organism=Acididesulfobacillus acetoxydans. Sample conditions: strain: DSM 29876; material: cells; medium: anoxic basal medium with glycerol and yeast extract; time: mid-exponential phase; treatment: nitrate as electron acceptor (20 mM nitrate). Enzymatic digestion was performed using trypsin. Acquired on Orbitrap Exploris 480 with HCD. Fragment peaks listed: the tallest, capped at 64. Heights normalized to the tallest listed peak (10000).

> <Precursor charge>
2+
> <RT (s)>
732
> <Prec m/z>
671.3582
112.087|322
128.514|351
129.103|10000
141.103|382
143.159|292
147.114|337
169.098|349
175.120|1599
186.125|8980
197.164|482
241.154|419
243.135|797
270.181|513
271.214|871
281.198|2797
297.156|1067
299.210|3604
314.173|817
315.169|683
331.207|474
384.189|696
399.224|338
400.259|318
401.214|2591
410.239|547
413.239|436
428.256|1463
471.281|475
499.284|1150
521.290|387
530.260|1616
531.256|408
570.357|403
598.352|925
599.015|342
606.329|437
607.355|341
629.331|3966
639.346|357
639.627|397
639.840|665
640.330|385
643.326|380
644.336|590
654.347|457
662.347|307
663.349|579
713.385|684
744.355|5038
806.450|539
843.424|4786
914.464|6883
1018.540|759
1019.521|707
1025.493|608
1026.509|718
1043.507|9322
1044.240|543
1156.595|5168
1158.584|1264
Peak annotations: y9+ = 1043.507 | b2+ = 186.125 | y8+ = 914.464 | y10+ = 1156.595 | y6+ = 744.355 | y7+ = 843.424 | y5+ = 629.331 | b3+ = 299.210 | b3-H2O+ = 281.198 | y3+ = 401.214 | y4+ = 530.260 | y1+ = 175.120 | b4+ = 428.256 | b5+ = 499.284 | b6+ = 598.352 | a3+ = 271.214 | internal-IEA = 314.173 | internal-IE = 243.135 | y3-NH3+ = 384.189 | b7+ = 713.385 | y9-H2O+ = 1025.493 | b4-H2O+ = 410.239 | internal-IEAV = 413.239 | b2-NH3+ = 169.098 | immonium R-NH3 = 112.087 | a4+ = 400.259 | prec-H2O++ = 662.347
Proposed peptides: {"GKIEAVDVEPER": "near certain"}
Mods: none
Precursor error: +6.1 ppm
Matched intensity: 72%
Cleavages seen: 9 of 11
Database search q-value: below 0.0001
Source protein: Methylene-fatty-acyl-phospholipid synthase/demethylmenaquinone methyltransferase (DEACI_2567, A0A8S0XC23)
Position in protein: 69-80
Order not fixed by the main ion series: G1-K2, P10-E11